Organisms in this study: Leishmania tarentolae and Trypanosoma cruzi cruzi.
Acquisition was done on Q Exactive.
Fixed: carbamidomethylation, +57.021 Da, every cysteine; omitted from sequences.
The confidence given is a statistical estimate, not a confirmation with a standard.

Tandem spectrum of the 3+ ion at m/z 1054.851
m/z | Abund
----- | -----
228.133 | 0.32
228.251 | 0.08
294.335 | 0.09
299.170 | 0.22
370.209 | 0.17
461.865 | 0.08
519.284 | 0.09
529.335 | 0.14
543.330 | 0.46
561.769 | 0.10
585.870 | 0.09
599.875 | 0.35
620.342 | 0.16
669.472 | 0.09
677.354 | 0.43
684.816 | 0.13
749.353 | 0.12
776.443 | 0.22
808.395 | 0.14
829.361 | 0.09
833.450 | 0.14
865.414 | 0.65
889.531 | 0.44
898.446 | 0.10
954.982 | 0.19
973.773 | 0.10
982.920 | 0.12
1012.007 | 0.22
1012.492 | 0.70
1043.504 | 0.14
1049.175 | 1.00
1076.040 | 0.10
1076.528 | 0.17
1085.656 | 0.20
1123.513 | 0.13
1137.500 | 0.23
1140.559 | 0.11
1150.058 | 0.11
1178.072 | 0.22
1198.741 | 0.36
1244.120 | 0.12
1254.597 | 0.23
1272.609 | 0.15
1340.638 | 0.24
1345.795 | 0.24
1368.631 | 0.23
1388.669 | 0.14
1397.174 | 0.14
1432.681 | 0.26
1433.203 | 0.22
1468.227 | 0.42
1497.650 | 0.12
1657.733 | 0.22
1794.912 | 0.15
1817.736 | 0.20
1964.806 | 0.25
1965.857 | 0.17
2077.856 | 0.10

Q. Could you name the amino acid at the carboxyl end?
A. It is arginine (R).

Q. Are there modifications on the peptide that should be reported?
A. Nope.

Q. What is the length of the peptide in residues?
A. A total of 27 residues.

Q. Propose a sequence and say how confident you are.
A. NIAAIHRIPVIFCCENNQFGMGTSKER
Estimated confidence: firm, 99%

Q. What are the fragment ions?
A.
519.284  y4
677.354  y6
808.395  y7
865.414  y8
1012.492  y9
1140.559  y10
1254.597  y11
1368.631  y12
684.816  y12^2+
1497.650  y13
749.353  y13^2+
1657.733  y14
829.361  y14^2+
1817.736  y15
1964.806  y16
982.920  y16^2+
2077.856  y17
1137.500  y19^2+
1340.638  y22^2+
1397.174  y23^2+
1432.681  y24^2+
1468.227  y25^2+
228.133  b2
299.170  b3
370.209  b4
620.342  b6
776.443  b7
889.531  b8
1085.656  b10
543.330  b10^2+
1198.741  b11
599.875  b11^2+
1345.795  b12
833.450  b14^2+
1794.912  b15
954.982  b16^2+
1012.007  b17^2+
1076.040  b18^2+
1178.072  b20^2+
1123.513  y10-NH3
561.769  y10-H2O^2+
1388.669  y23-NH3^2+
1049.175  parent-NH3^3+
1076.528  b18^2+ M+1
1433.203  y24^2+ M+1

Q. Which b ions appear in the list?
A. b2, b3, b4, b6, b7, b8, b10, b11, b12, b14, b15, b16, b17, b18 and b20.

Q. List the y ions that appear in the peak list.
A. y4, y6, y7, y8, y9, y10, y11, y12, y13, y14, y15, y16, y17, y19, y22, y23, y24 and y25.

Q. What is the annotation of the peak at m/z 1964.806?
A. The annotation at m/z 1964.806 is y16, which stands for the last 16 residues (FCCENNQFGMGTSKER), charge 1+.